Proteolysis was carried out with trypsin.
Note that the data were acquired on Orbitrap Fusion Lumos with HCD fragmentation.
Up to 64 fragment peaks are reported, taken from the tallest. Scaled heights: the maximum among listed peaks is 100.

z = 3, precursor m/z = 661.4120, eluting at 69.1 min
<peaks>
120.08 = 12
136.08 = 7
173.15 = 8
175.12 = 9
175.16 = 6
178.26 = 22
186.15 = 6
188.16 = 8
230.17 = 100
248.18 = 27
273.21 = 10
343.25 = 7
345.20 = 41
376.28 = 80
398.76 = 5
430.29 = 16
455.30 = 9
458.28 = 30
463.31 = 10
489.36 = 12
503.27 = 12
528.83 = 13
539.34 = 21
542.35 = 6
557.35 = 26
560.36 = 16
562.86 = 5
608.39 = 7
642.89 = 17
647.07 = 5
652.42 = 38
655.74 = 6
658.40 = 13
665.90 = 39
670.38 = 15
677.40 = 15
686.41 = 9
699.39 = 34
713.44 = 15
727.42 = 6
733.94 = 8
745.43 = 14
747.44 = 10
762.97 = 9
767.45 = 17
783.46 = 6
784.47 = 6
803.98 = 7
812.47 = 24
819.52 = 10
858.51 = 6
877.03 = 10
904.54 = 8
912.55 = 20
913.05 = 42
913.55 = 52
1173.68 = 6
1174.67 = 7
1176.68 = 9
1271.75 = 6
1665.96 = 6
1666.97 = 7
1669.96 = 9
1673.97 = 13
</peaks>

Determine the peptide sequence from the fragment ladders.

The uncharged mass of the precursor at m/z 661.4120 (3+) is 1981.214 Da.

y series | from C-terminus | start H2O + H+ (19.018):
y1 376.28: +357.26 = K(+229.16)
y2 489.36: +113.08 = L/I
y3 652.42: +163.06 = Y
y4 767.45: +115.03 = D
How far from the last y ion to MH+? 1214.77 = a gap, left open

For the b series, read from the N-terminus and start from a proton (1.007):
b1 345.20: +344.19 = D with the terminal +229.16
b2 458.28: +113.08 = L/I
b3 557.35: +99.07 = V
b4 658.40: +101.05 = T
b5 745.43: +87.03 = S
b6 858.51: +113.08 = L/I

From b 858.51, y 767.45 and the neutral mass: 357.27 = K(+229.16)

So the match is (+229.16)-DLVTSLK(+229.16)DYIK(+229.16), and its mass works out to 1981.207 Da. The masses do not tell L from I, so that choice is not read from the ladders.

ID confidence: 99%
Fragment assignments:
m/z 136.08: imm Y
m/z 230.17: whole tag
m/z 345.20: b_1
m/z 376.28: y_1
m/z 430.29: a_2
m/z 458.28: b_2
m/z 489.36: y_2
m/z 539.34: b_3-18
m/z 557.35: b_3
m/z 562.86: y_5(2+)
m/z 608.39: b_7(2+)
m/z 652.42: y_3
m/z 655.74: prec-17(3+)
m/z 658.40: b_4
m/z 665.90: b_8(2+)
m/z 713.44: y_8(2+)
m/z 727.42: b_5-18
m/z 745.43: b_5
m/z 747.44: b_9(2+)
m/z 762.97: y_9(2+)
m/z 767.45: y_4
m/z 803.98: b_10(2+)
m/z 819.52: y_10(2+)
m/z 858.51: b_6